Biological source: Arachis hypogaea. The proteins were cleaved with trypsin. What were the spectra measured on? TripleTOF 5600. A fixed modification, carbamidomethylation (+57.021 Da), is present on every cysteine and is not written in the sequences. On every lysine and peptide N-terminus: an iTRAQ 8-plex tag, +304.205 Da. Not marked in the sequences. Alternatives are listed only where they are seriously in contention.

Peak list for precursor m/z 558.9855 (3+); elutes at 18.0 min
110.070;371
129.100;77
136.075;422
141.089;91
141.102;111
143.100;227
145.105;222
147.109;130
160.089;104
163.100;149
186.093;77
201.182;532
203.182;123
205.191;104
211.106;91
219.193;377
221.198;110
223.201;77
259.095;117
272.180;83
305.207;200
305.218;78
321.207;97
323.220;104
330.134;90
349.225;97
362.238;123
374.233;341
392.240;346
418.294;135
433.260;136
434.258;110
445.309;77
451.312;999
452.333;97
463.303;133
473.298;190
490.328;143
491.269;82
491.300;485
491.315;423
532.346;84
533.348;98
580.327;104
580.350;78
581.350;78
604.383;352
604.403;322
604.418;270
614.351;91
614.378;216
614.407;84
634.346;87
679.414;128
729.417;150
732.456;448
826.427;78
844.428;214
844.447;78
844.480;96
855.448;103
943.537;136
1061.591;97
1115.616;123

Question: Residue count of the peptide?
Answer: It contains 9 residues.

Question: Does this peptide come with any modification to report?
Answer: The answer is no.

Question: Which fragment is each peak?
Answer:
451.312  y(1)
614.378  y(2)
729.417  y(3)
844.428  y(4)
392.240  b(1)
491.315  b(2)
604.403  b(3)
732.456  b(4)
1061.591  b(7)
826.427  y(4)-H2O
473.298  b(2)-H2O
136.075  imm Y

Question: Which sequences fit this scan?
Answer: SVIQVDDYK
Reliability: 0.99

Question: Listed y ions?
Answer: y1, y2, y3 and y4.

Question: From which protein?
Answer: Mitochondrial carnitine/acylcarnitine carrier-like protein (Ahy_A01g004098, A0A445EV85), residues 237 to 245; number of other genes with the same peptide: 1.

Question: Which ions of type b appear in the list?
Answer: b1, b2, b3, b4 and b7.

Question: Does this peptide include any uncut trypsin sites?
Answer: Count: 0.